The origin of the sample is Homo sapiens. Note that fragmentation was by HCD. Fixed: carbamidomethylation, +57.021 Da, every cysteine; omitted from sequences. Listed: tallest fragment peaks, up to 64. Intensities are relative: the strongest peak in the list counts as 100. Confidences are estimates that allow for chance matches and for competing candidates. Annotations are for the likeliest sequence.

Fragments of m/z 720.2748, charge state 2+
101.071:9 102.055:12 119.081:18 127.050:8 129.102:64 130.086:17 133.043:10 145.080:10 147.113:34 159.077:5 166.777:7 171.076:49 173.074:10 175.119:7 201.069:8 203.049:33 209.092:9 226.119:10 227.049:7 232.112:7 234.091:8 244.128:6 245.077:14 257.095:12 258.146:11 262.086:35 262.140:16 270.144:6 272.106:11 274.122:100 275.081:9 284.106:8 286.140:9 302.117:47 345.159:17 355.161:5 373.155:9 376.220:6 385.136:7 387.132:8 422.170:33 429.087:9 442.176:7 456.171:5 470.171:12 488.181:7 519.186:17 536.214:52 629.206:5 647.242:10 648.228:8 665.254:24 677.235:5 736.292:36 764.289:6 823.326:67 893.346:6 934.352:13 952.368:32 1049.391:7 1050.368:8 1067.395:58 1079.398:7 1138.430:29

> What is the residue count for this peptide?
Number of residues: 12.

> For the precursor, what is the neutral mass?
1438.535 Da = 2 × (m/z − 1.00728).

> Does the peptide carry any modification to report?
Yes, specifically acetylation on the N-terminus.

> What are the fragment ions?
[(102.055, "immonium E"), (129.102, "y(1)-H2O"), (130.086, "y(1)-NH3"), (133.043, "immonium C(cam)"), (147.113, "y(1)"), (159.077, "internal-SA"), (203.049, "b(1)"), (244.128, "y(2)-H2O"), (245.077, "internal-DE"), (262.140, "y(2)"), (274.122, "a(2)"), (275.081, "internal-NC"), (284.106, "b(2)-H2O"), (286.140, "internal-VAD"), (302.117, "b(2)"), (345.159, "a(3)"), (373.155, "b(3)"), (422.170, "y(3)"), (470.171, "b(4)-H2O"), (488.181, "b(4)"), (519.186, "y(4)-NH3"), (536.214, "y(4)"), (647.242, "y(5)-H2O"), (648.228, "y(5)-NH3"), (665.254, "y(5)"), (736.292, "y(6)"), (823.326, "y(7)"), (934.352, "y(8)-H2O"), (952.368, "y(8)"), (1049.391, "y(9)-H2O"), (1050.368, "y(9)-NH3"), (1067.395, "y(9)"), (1138.430, "y(10)")]

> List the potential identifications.
(+42.01)-CVADESAENCDK [almost certain, 99%]

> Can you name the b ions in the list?
b1, b2, b3 and b4.

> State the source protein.
Albumin (ALB, P02768), residues 77 to 88.

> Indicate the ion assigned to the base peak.
mz=274.122; ion=a(2); description=the first 2 residues (CV), charge 1+, minus CO